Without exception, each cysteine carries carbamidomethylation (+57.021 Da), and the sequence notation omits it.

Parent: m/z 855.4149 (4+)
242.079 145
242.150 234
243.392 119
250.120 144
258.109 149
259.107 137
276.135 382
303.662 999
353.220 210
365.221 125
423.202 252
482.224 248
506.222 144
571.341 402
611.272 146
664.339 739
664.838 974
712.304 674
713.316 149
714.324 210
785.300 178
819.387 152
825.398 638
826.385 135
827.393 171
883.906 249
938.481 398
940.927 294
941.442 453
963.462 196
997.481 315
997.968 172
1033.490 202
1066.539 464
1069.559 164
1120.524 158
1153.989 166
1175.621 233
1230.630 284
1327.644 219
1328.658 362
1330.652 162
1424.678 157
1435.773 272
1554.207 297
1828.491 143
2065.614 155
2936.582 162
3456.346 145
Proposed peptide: SSHAVELACRDPSQVEN[Deamidated]LASSLQLITECFR
Chance of being right: 85%
Modified residues: deamidation on N17
Formula: C143H232N42O51S2
Calculated monoisotopic mass: 3417.6293 Da
Matched intensity: 29%
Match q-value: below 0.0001
Protein: Ataxin-10 (ATXN10, Q9UBB4)
Position in protein: 57-86
Marked peaks:
242.079 145 none
242.150 234 none
243.392 119 none
250.120 144 none
258.109 149 none
259.107 137 none
276.135 382 none
303.662 999 none
353.220 210 none
365.221 125 none
423.202 252 none
482.224 248 y(3)
506.222 144 none
571.341 402 none
611.272 146 b(6)
664.339 739 none
664.838 974 none
712.304 674 y(5)
713.316 149 none
714.324 210 none
785.300 178 none
819.387 152 b(15)++
825.398 638 y(6)
826.385 135 none
827.393 171 none
883.906 249 b(16)++
938.481 398 y(7)
940.927 294 none
941.442 453 b(17)++
963.462 196 none
997.481 315 none
997.968 172 b(18)++
1033.490 202 b(19)++
1066.539 464 y(8)
1069.559 164 none
1120.524 158 b(21)++
1153.989 166 none
1175.621 233 none
1230.630 284 none
1327.644 219 none
1328.658 362 none
1330.652 162 none
1424.678 157 none
1435.773 272 none
1554.207 297 none
1828.491 143 none
2065.614 155 none
2936.582 162 none
3456.346 145 none

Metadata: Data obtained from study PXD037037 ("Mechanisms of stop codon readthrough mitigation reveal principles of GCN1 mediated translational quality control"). The study's record names Caenorhabditis elegans and Homo sapiens. Protein cleavage by trypsin. Instrument: Q Exactive HF (fragmentation by HCD).